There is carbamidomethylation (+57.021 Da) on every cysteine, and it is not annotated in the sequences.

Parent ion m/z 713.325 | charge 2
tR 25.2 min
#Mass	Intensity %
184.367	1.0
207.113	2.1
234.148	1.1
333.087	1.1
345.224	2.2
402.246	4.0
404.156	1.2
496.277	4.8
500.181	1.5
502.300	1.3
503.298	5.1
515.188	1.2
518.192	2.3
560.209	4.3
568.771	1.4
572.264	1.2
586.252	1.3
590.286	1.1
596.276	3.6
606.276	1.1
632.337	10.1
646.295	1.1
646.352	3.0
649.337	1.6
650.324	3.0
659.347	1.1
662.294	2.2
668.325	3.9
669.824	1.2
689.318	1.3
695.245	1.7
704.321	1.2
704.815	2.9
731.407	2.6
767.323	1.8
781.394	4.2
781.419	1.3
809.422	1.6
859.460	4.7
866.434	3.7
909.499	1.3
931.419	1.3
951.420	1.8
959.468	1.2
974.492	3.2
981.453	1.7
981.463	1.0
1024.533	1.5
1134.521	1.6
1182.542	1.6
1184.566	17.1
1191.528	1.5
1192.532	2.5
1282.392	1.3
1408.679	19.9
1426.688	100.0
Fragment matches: y3 (345.224), y4 (402.246), y5 (503.298), y6 (632.337), y7 (731.407), y8 (859.460), y9 (974.492), y10 (1134.521), y11²⁺ (596.276), b6 (695.245), a2 (207.113), p-H2O²⁺ (704.321), p-NH3²⁺ (704.815)
Proposed peptides:
- SFGCDQVETGIGR (99%)
Mods: only the fixed ones
Calculated mass: 1424.6354 Da
Backbone bonds with an ion: 9 of 12
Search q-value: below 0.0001
Protein: Peptidase, M20/M25/M40 family (BruAb1_2012, Q57AM0)
Position in protein: 44-56
Measured neutral mass: 1424.635 Da
Probable co-eluting peptide: EICDKLGDYVSK (2+, m/z 713.85): y4 (496.277), b4 (518.192), y6 (668.325), y8 (909.499), b8 (931.419), y9 (1024.533), y10 (1184.566)

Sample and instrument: The sample originates from Brucella abortus. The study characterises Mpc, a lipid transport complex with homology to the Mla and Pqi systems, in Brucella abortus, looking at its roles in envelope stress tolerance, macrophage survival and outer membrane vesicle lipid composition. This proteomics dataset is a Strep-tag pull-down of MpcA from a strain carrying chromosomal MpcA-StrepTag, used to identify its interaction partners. Conditions of this sample: material: cell lysate; extract: Strep-tag affinity pull-down of MpcA (MagStrep XT beads). Cleaved with trypsin. Mass spectrometer: timsTOF Pro.